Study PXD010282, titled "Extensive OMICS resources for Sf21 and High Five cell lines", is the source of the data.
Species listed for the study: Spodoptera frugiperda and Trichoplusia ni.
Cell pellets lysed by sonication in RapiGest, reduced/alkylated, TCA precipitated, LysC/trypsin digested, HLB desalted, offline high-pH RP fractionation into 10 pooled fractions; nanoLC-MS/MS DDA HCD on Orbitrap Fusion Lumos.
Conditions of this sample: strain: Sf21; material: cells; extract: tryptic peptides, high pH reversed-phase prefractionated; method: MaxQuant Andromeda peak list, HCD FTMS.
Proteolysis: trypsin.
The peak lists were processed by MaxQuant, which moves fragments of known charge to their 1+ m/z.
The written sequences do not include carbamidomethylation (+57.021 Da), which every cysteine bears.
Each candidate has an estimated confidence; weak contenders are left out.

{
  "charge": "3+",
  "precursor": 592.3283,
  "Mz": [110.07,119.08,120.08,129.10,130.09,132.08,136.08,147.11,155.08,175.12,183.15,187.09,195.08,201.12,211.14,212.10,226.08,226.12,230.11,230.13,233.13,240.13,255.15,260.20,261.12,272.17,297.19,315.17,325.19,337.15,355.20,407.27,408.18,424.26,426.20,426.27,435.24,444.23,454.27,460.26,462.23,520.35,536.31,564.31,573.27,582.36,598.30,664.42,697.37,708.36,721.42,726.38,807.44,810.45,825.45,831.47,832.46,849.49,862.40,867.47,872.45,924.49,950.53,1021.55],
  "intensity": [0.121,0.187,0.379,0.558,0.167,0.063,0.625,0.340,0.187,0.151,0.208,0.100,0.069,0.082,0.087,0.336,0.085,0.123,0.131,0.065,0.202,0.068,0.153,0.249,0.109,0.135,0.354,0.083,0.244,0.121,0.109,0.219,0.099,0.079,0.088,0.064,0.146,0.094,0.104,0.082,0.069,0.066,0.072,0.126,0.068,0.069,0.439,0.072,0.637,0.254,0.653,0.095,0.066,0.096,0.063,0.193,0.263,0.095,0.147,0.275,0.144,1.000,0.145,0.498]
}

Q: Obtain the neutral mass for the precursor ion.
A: Using (m/z − 1.00728) × 3, the mass is 1773.963 Da.

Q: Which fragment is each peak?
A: 147.11 (y1+ +K), 260.20 (y2+ +L), 407.27 (y3+ +F), 520.35 (y4+ +L), 721.42 (y7+ +GGS), 849.49 (y8+ +Q), 950.53 (y9+ +T), 726.38 (b7+), 825.45 (b8+ +V), 129.10 (y1-H2O+), 130.09 (y1-NH3+), 831.47 (y8-H2O+), 832.46 (y8-NH3+), 226.08 (b2-H2O+), 226.12 (b4-H2O++), 564.31 (b5-H2O+), 708.36 (b7-H2O+), 807.44 (b8-H2O+), 315.17 (int. GGSL), 355.20 (int. PISG), 426.27 (int. KPIS), 454.27 (int. PISGV), 120.08 (imm F)

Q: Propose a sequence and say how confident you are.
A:
1. ENKPISGVTQGGSLFLK (0.99)

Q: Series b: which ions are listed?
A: b7 and b8.

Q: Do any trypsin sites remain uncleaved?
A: No site was missed.

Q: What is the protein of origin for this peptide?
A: Myotubularin-related protein 9 (LOC118262205, A0A2H1W818, Spodoptera frugiperda), residues 62 to 78.